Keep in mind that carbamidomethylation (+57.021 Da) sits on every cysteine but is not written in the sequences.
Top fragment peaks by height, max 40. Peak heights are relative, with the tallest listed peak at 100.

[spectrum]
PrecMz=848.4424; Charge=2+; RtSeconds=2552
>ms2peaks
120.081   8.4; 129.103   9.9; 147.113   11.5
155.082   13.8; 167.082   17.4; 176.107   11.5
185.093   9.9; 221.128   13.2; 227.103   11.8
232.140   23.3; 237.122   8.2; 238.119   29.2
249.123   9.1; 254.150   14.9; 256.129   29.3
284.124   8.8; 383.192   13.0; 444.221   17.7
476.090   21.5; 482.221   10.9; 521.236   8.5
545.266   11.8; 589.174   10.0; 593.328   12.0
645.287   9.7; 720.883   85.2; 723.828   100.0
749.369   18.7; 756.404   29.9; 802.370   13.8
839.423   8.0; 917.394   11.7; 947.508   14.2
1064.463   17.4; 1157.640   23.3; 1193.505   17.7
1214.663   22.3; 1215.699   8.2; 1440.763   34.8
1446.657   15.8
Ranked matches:
1. PSAPEGPLVVSDVTAEK (confidence 90%)
Mods: none
Calculated mass: 1694.8727 Da
Explained intensity: 53%
Bond coverage: 7 of 16
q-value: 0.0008
From protein: non-specific serine/threonine protein kinase (PSYICH_LOCUS4557, A0A9P0CR31)
Position in protein: 2660-2676
Observed mass: 1694.870 Da
Order taken from the database: P1-S2, P4-E5, P7-L8, S11-E16
Labelled peaks: 720.883: y14++, 1440.763: y14, 756.404: y15++, 256.129: b3, 238.119: b3-H2O, 1157.640: y11, 1214.663: y12, 749.369: b8, 167.082: b2-H2O, 947.508: b10, 155.082: GP internal, 593.328: PEGPLV internal, 227.103: PE internal, 147.113: y1, 482.221: b5, 185.093: b2, 129.103: y1-H2O, 284.124: PEG internal, 521.236: b6-H2O, 839.423: precursor-H2O++

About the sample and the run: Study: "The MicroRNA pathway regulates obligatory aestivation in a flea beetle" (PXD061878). The sample was taken from Psylliodes chrysocephalus. Sample details: material: whole body, adult females (pool of 4). Digestion of the proteins employed trypsin. Instrument: Q Exactive; fragmentation: HCD.